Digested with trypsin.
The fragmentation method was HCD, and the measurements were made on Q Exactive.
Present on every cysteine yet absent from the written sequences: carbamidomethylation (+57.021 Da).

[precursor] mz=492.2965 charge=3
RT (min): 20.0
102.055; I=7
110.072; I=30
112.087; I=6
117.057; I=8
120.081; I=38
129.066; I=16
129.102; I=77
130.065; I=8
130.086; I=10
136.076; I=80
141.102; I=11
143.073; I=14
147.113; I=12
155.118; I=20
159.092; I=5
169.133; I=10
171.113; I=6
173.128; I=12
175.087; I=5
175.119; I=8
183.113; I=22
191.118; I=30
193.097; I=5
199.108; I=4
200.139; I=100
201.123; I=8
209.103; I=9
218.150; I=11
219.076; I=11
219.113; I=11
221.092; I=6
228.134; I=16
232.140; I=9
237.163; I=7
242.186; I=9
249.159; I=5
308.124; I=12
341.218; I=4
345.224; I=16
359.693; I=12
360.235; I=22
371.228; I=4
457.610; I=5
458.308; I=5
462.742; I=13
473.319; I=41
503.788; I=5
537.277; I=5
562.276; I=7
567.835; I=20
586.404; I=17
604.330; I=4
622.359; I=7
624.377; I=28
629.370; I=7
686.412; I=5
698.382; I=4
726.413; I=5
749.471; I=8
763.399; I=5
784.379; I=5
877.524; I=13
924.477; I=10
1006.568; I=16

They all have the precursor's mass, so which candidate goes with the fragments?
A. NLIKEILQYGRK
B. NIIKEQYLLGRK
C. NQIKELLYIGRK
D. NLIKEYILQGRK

B. The matched b and y ions number 9 for A, 14 for B, 6 for C and 9 for D.

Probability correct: 99%
Labelled peaks:
102.06,imm. E
112.09,imm. R-NH3
129.10,y(1)-H2O
130.09,y(1)-NH3
136.08,imm. Y
147.11,y(1)
171.11,LG internal
200.14,a(2)
228.13,b(2)
237.16,y(4)++
242.19,IK internal
341.22,b(3)
360.24,y(3)
371.23,IKE internal
473.32,y(4)
503.79,y(8)++
567.84,y(9)++
586.40,y(5)
624.38,y(10)++
726.41,b(6)
749.47,y(6)
877.52,y(7)
1006.57,y(8)